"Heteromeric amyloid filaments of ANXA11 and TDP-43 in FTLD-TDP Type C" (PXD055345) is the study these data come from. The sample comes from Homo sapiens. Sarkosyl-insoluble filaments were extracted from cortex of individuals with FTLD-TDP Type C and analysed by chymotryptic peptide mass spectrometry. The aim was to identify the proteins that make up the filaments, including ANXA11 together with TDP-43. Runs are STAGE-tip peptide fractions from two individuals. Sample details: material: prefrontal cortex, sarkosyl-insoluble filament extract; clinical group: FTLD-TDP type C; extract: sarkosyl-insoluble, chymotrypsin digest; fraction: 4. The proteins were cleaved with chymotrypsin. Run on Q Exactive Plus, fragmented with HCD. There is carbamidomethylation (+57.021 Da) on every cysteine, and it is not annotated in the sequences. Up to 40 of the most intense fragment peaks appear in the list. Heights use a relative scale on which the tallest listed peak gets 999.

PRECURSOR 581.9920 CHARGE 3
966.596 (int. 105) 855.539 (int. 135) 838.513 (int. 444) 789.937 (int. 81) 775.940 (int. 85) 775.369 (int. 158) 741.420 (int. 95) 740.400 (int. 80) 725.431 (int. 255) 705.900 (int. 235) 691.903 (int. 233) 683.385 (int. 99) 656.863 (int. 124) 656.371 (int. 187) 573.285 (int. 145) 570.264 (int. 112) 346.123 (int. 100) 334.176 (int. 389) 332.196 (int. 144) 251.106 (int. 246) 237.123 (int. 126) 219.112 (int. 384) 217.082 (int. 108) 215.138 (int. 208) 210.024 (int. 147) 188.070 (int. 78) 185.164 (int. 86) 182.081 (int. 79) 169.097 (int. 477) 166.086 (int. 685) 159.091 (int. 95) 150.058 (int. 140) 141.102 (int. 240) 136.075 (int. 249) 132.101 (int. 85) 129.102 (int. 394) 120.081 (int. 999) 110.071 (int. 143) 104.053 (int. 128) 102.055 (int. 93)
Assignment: LVRINEIKSEEVPAF (confident, 99%)
Modifications: none
Calculated monoisotopic mass: 1742.9567 Da
Mass error: -1.4 ppm
Backbone bonds with an ion: 6 of 14
Organism: Homo sapiens
Fragment annotation:
102.06 → E immonium
120.08 → F immonium
141.10 → PA-CO internal
166.09 → y1
169.10 → PA internal
185.16 → a2
217.08 → SE internal
219.11 → y2-H2O
237.12 → y2
334.18 → y3
346.12 → SEE internal
656.37 → b11 2+
705.90 → b12 2+
725.43 → b6
838.51 → b7